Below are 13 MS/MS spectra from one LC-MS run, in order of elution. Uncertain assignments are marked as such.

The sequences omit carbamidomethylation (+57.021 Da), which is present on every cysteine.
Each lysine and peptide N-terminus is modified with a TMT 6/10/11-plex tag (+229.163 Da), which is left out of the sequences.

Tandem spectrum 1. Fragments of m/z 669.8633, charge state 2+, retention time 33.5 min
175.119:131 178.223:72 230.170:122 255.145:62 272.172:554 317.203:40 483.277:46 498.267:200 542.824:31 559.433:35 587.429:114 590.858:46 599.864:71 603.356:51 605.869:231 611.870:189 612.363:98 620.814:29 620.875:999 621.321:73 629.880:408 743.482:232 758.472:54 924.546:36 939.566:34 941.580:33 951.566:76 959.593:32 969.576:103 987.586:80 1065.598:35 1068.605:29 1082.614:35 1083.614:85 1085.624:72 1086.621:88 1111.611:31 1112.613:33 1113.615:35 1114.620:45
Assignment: KSS(ph)PEPR, probability 90% or KS(ph)SPEPR, probability 10%
The peaks do not settle the modification site.
Elemental formula: C49[13C]8H98N13[15N]2O19P; Mass error: +0.8 ppm; Bonds covered: 4 of 6; Protein match: Tight junction protein 2 (Tjp2, Q9Z0U1); Measured neutral mass: 1337.712 Da; Stretches of unproven order: S2-S3, P4-E5
Labelled peaks under the best match: {"y1": 175.12, "intact tag": 230.17, "y2-NH3": 255.15, "y2": 272.17, "y4": 498.27, "a1": 559.43, "b1": 587.43, "p-H3PO4++": 620.88, "b3-H3PO4": 743.48, "b5-H3PO4": 969.58}

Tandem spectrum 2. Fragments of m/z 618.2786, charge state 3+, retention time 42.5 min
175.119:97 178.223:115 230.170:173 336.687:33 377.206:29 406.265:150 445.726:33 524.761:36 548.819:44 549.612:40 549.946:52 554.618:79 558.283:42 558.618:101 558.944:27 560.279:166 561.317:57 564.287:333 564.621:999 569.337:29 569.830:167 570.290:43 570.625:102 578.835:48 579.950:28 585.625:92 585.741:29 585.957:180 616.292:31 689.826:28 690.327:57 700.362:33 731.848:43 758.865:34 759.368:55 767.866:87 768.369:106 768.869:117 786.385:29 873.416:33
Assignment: M(ox)FGGS(ph)GTSSRPSSNR, probability 95%
Elemental formula: C68[13C]4H119N23[15N]O29PS; Mass error: +0.1 ppm; Bonds covered: 5 of 14; Protein match: Vimentin (Vim, P20152); Measured neutral mass: 1851.814 Da; Stretches of unproven order: F2-S5, G6-T7, S8-R10, P11-N14
Labelled peaks: {"y1": 175.12, "intact tag": 230.17, "b1": 377.21, "y8++": 445.73, "y10++": 524.76, "y5": 560.28, "p-H3PO4+++": 585.63, "p-H3PO4+++ isotope": 585.96, "y13-H3PO4++": 616.29, "y14-H3PO4++": 689.83, "b12-H3PO4++": 690.33, "y7-NH3": 786.39, "y8-NH3": 873.42}

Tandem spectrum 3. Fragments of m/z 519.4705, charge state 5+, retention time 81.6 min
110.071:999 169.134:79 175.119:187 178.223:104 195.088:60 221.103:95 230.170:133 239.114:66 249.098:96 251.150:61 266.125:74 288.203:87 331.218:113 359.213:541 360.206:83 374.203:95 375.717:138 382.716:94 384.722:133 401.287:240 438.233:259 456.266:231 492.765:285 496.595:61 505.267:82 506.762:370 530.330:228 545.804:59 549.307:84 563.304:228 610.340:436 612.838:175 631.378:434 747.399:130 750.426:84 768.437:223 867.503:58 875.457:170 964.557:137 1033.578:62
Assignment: EPPGHQHLVHTS(ph)PVHTELLR, probability 95% or EPPGHQHLVHT(ph)SPVHTELLR, probability 5%
The peaks do not settle the modification site.
Elemental formula: C109[13C]4H179N33[15N]O34P; Mass error: -0.2 ppm; Bonds covered: 16 of 19; Protein match: Mediator of DNA damage checkpoint protein 1 (Mdc1, Q5PSV9); Measured neutral mass: 2592.316 Da; Stretches of unproven order: P3-G4, H10-S12
Labelled peaks under the best match: {"imm H": 110.07, "y1": 175.12, "internal GH": 195.09, "internal HT-H2O": 221.10, "intact tag": 230.17, "internal HT": 239.11, "internal HL": 251.15, "internal HQ": 266.13, "y2": 288.20, "a1": 331.22, "b1": 359.21, "b5++": 374.20, "y6-H2O++": 375.72, "y6++": 384.72, "y3": 401.29, "b6++": 438.23, "b2": 456.27, "b7++": 506.76, "y4": 530.33, "b8++": 563.30, "b4": 610.34, "b9++": 612.84, "y5": 631.38, "b5": 747.40, "y6-H2O": 750.43, "y6": 768.44, "y7": 867.50, "b6": 875.46, "y8": 964.56, "y9-H3PO4": 1033.58}

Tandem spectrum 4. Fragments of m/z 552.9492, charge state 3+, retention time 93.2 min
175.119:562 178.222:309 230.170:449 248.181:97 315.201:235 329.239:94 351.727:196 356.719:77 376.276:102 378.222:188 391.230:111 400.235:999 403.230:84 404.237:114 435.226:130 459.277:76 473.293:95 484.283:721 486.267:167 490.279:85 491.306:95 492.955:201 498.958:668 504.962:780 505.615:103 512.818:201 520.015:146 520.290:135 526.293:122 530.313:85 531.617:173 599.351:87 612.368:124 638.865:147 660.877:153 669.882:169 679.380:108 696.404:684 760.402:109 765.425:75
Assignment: VSGRTS(ph)PLM(ox)LDR, probability 60% or VSGRT(ph)SPLM(ox)LDR, probability 40%
The peaks do not settle the modification site.
Protein match: Serine/arginine repetitive matrix protein 2 (Srrm2, Q8BTI8); Measured neutral mass: 1655.826 Da
Labelled peaks under the best match: {"y1": 175.12, "intact tag": 230.17, "b4++": 315.20, "b1": 329.24, "b5-H2O++": 356.72, "b6-H3PO4++": 400.24, "y3": 403.23, "b3": 473.29, "y4-CH4SO": 486.27, "p-H3PO4+++": 520.29, "p-CH4SO+++": 531.62, "y5-CH4SO": 599.35, "b4-NH3": 612.37, "y6-CH4SO": 696.40, "y6": 760.40}

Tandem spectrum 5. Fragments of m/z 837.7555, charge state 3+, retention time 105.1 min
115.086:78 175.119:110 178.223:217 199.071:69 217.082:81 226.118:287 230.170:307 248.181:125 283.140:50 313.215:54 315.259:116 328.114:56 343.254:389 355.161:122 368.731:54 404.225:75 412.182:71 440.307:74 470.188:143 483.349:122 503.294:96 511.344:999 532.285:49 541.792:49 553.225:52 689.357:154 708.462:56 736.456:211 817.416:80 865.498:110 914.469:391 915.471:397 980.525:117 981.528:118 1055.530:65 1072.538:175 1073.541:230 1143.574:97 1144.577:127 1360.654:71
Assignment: LPAPQEDTASEAGTPQGEVQTR, probability 99%
Elemental formula: C102[13C]4H172N29[15N]O40; Mass error: -0.2 ppm; Bonds covered: 14 of 21; Protein match: RNA-binding protein Raly (Raly, Q64012); Measured neutral mass: 2510.245 Da; Stretches of unproven order: P4-Q5, T8-E11, G13-T14, G17-E18, Q20-T21
Labelled peaks: {"y1": 175.12, "internal DT-H2O": 199.07, "internal DT": 217.08, "internal PQ": 226.12, "intact tag": 230.17, "internal PQG": 283.14, "a1": 315.26, "b1": 343.25, "internal PQE": 355.16, "y3": 404.23, "internal PQGE": 412.18, "b2": 440.31, "internal PQED": 470.19, "a3": 483.35, "y4": 503.29, "b3": 511.34, "y6": 689.36, "a5": 708.46, "b5": 736.46, "y7": 817.42, "b6": 865.50, "y8": 914.47, "y8 isotope": 915.47, "b7": 980.53, "b7 isotope": 981.53, "y10": 1072.54, "y10 isotope": 1073.54, "y11": 1143.57, "y11 isotope": 1144.58}

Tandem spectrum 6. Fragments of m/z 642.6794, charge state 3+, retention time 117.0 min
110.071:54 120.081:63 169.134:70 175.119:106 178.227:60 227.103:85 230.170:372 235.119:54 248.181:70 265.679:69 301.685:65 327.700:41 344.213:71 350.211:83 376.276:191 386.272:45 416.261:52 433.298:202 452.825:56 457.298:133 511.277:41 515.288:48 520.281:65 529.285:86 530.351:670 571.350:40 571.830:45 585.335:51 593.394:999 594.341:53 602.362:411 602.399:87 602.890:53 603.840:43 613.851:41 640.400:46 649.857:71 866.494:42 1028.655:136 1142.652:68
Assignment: RFS(ph)PPSSSLQPGK, probability 99%
Elemental formula: C77[13C]8H139N20[15N]2O26P; Mass error: -0.7 ppm; Bonds covered: 5 of 12; Protein match: Runt-related transcription factor 2 (Runx2, Q08775); Measured neutral mass: 1925.016 Da; Stretches of unproven order: F2-S3, P4-Q10
Labelled peaks: {"imm F": 120.08, "intact tag": 230.17, "y3++": 265.68, "b3-H3PO4++": 301.69, "b4-H3PO4++": 350.21, "y1": 376.28, "b1": 386.27, "y2": 433.30, "b8-H3PO4++": 529.29, "y3": 530.35, "b3-H3PO4": 602.36, "y10++": 613.85, "y4-H2O": 640.40, "b10-H3PO4++": 649.86}

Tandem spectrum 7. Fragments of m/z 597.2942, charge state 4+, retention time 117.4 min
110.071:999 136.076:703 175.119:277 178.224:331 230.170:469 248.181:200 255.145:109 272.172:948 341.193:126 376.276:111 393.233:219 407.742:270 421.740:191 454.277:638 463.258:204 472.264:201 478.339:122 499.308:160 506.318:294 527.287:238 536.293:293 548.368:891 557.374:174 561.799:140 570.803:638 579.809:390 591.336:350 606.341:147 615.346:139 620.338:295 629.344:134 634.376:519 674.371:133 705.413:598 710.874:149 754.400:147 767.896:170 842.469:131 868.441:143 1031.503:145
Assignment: YLQAHTQSVYNYHLS(ph)PR, probability 99%
Elemental formula: C102[13C]4H158N28[15N]O32P; Mass error: +0.3 ppm; Bonds covered: 13 of 16; Protein match: ETS domain-containing transcription factor ERF (Erf, P70459); Measured neutral mass: 2385.148 Da; Stretches of unproven order: Y12-S15
Labelled peaks: {"imm H": 110.07, "imm Y": 136.08, "y1": 175.12, "intact tag": 230.17, "y2-NH3": 255.15, "y2": 272.17, "y3-H3PO4": 341.19, "b1": 393.23, "b5++": 421.74, "y4-H3PO4": 454.28, "b6-H2O++": 463.26, "b6++": 472.26, "b2": 506.32, "b7-H2O++": 527.29, "b7++": 536.29, "b8-H2O++": 570.80, "b8++": 579.81, "y5-H3PO4": 591.34, "b9-H2O++": 620.34, "b9++": 629.34, "b3": 634.38, "b4": 705.41, "b10++": 710.87, "y6-H3PO4": 754.40, "b11++": 767.90, "b5": 842.47, "y7-H3PO4": 868.44, "y8-H3PO4": 1031.50}

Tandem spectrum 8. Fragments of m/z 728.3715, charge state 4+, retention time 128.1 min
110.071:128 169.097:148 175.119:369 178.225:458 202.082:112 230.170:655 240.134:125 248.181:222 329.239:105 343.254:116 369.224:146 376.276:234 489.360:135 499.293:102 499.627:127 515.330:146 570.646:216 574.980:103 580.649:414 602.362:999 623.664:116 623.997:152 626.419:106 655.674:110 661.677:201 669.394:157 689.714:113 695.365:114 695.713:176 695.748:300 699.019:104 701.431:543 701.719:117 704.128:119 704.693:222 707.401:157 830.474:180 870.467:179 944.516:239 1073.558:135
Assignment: LQRPKEES(ph)SEDENEVSNILR, probability 45% or LQRPKEESS(ph)EDENEVSNILR, probability 45%
The peaks do not settle the modification site.
Protein match: OTU domain-containing protein 4 (Otud4, B2RRE7); Measured neutral mass: 2909.457 Da
Labelled peaks under the best match: {"y1": 175.12, "intact tag": 230.17, "b1": 343.25, "y4": 515.33, "y5": 602.36, "y6": 701.43, "y7": 830.47, "b11-H3PO4++": 870.47, "y8": 944.52, "y9": 1073.56}

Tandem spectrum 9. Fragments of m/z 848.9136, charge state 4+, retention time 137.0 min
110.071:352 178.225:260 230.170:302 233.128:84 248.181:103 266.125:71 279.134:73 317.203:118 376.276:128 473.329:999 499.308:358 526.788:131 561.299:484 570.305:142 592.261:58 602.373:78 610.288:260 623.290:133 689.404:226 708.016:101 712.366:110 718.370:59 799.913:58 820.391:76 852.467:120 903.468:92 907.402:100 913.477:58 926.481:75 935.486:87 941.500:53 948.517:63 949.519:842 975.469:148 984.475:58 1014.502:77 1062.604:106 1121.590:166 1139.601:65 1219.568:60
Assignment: SLS(ph)PQGRDS(ph)PPPEGLGTHQLPYSEPK, probability 95%
Elemental formula: C137[13C]8H230N36[15N]2O51P2; Mass error: -0.1 ppm; Bonds covered: 9 of 25; Protein match: Protein FAM83H (Fam83h, Q148V8); Measured neutral mass: 3391.625 Da; Stretches of unproven order: L2-P11, P12-Q19
Labelled peaks: {"imm H": 110.07, "intact tag": 230.17, "internal HQ": 266.13, "b1": 317.20, "y1": 376.28, "y2": 473.33, "b3-H3PO4": 499.31, "b8-H3PO4++": 526.79, "y3": 602.37, "b9-H3PO4++": 610.29, "y4": 689.40, "b13-H3PO4++": 820.39, "y5": 852.47, "y15++": 941.50, "y6": 949.52, "b17-H3PO4++": 984.48, "y7": 1062.60, "b9-H3PO4": 1219.57}

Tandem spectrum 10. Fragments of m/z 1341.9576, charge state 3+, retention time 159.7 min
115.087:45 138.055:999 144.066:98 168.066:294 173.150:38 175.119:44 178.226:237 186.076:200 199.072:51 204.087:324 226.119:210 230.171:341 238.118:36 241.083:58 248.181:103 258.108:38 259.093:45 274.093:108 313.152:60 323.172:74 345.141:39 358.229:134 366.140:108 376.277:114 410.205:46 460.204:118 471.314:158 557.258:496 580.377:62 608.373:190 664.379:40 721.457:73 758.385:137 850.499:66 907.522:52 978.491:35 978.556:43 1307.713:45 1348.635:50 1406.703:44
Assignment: QLHIEGASLELS(ph)DDDTESKTSDVNDTQPPQSE, probability 20% or QLHIEGASLELSDDDTES(ph)KTSDVNDTQPPQSE, probability 20% or QLHIEGASLELSDDDTESKTS(ph)DVNDTQPPQSE, probability 20% or QLHIEGASLELSDDDTESKT(ph)SDVNDTQPPQSE, probability 10%
The peaks do not settle the modification site.
Measured neutral mass: 4022.851 Da
Labelled peaks under the best match: {"intact tag": 230.17, "internal EGA": 258.11, "internal PQS": 313.15, "internal QPP": 323.17, "y3-H2O": 345.14, "b1": 358.23, "internal PPQS": 410.21, "y4": 460.20, "b2": 471.31, "y5": 557.26, "a3": 580.38, "b3": 608.37, "b4": 721.46, "b5": 850.50, "b6": 907.52, "b7": 978.56, "b10": 1307.71, "b22-H3PO4++": 1406.70}

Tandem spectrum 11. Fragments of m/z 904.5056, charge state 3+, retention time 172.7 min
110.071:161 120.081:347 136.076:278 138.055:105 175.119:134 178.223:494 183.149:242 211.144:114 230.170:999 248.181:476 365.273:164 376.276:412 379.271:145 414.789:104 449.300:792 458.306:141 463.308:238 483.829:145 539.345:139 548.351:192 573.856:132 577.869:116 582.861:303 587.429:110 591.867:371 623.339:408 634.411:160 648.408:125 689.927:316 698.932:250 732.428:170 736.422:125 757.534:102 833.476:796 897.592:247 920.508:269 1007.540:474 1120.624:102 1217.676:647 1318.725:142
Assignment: KGLAS(ph)PTSITPISSPLCSK, probability 95%
Elemental formula: C108[13C]12H207N25[15N]3O37PS; Mass error: +0.0 ppm; Bonds covered: 13 of 18; Protein match: Supervillin (Svil, Q8K4L3); Measured neutral mass: 2710.495 Da; Stretches of unproven order: G2-L3, S5-I9
Labelled peaks: {"internal PI-CO": 183.15, "internal PI": 211.14, "intact tag": 230.17, "y1": 376.28, "b3++": 379.27, "b4++": 414.79, "b5-H3PO4++": 449.30, "y2": 463.31, "b7-H3PO4++": 548.35, "b1": 587.43, "b8-H3PO4++": 591.87, "y3": 623.34, "b9-H3PO4++": 648.41, "b10-H3PO4++": 698.93, "y4": 736.42, "b3": 757.53, "y5": 833.48, "b5-H3PO4": 897.59, "y6": 920.51, "y7": 1007.54, "y8": 1120.62, "y9": 1217.68, "y10": 1318.73}

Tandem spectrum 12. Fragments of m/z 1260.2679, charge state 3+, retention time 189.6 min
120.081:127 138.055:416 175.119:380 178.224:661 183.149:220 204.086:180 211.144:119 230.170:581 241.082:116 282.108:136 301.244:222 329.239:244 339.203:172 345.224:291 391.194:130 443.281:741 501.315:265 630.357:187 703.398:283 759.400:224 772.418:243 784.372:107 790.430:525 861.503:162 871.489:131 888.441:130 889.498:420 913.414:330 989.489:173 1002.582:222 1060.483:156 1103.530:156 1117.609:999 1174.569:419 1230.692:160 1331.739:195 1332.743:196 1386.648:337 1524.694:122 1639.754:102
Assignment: VNPYSVIDITPLQEDQPSS(ph)PDANTEEEGVGLR, probability 80% or VNPYSVIDITPLQEDQPS(ph)SPDANTEEEGVGLR, probability 15%
The peaks do not settle the modification site.
Protein match: Rho guanine nucleotide exchange factor 10 (Arhgef10, Q8C033); Measured neutral mass: 3777.782 Da
Labelled peaks under the best match: {"y1": 175.12, "internal PL-CO": 183.15, "internal PL": 211.14, "intact tag": 230.17, "a1": 301.24, "b1": 329.24, "internal PLQ": 339.20, "y3": 345.22, "b2": 443.28, "y5": 501.32, "y6": 630.36, "b4": 703.40, "y7": 759.40, "b5-H2O": 772.42, "b5": 790.43, "a6": 861.50, "b6-H2O": 871.49, "y8": 888.44, "b6": 889.50, "y9": 989.49, "b7": 1002.58, "y10": 1103.53, "b8": 1117.61, "y11": 1174.57, "b9": 1230.69, "b10": 1331.74, "b10 isotope": 1332.74, "y13": 1386.65, "y16-H3PO4": 1639.75}

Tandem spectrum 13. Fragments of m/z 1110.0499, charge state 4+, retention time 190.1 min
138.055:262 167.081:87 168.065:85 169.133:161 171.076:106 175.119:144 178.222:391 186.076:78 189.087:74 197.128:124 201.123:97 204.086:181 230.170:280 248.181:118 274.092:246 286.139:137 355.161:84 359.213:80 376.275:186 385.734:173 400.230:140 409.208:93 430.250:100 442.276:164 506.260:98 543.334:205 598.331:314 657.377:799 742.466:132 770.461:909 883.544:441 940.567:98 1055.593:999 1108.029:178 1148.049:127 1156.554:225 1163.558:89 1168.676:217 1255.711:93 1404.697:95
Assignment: EALNIIGDISTSTVSTPVPPPVDDTWLQNTSGHS(ph)PTPQR, probability 70% or EALNIIGDISTSTVSTPVPPPVDDTWLQNTS(ph)GHSPTPQR, probability 10% or EALNIIGDISTSTVSTPVPPPVDDTWLQNT(ph)SGHSPTPQR, probability 5%
The peaks do not settle the modification site.
Protein match: Dynamin-2 (Dnm2, P39054); Measured neutral mass: 4436.170 Da
Labelled peaks under the best match: {"internal PV-CO": 169.13, "internal ST-H2O": 171.08, "y1": 175.12, "internal ST": 189.09, "internal PV": 197.13, "internal IS": 201.12, "intact tag": 230.17, "internal IGD": 286.14, "b1": 359.21, "y3": 400.23, "internal PPVD": 409.21, "b2": 430.25, "internal PPPVD": 506.26, "b3": 543.33, "y5": 598.33, "b4": 657.38, "a5": 742.47, "b5": 770.46, "b6": 883.54, "b7": 940.57, "b8": 1055.59, "y20-H3PO4++": 1108.03, "y21-H3PO4++": 1156.55, "y11-H3PO4": 1163.56, "b9": 1168.68, "b10": 1255.71, "y13-H3PO4": 1404.70}

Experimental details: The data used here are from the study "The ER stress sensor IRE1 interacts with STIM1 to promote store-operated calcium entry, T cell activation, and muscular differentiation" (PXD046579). Origin (species): Mus musculus. Phosphoproteomic comparison of IRE1 knockout mouse embryonic fibroblasts with knockout cells re-expressing HA-tagged IRE1, grown in 25 mM glucose medium. Biological replicates of both genotypes were TMT-labelled, pooled and analysed in a single multiplexed run after phosphopeptide enrichment. Lysis, trypsin digestion, TMT labelling, pooling, Fe-NTA phosphopeptide enrichment; nanoLC C18 180 min gradient on Orbitrap Fusion Lumos, DDA with HCD MS2 in Orbitrap. Sample details: strain: mouse embryonic fibroblasts; material: cells; medium: 25 mM glucose medium; extract: Fe-NTA phosphopeptide enrichment; mixed genotypes: IRE1 knockout and IRE1 knockout with IRE1-HA re-expression. Enzyme used for proteolysis: trypsin. The mass spectrometer used was Orbitrap Fusion Lumos, with HCD as the fragmentation method.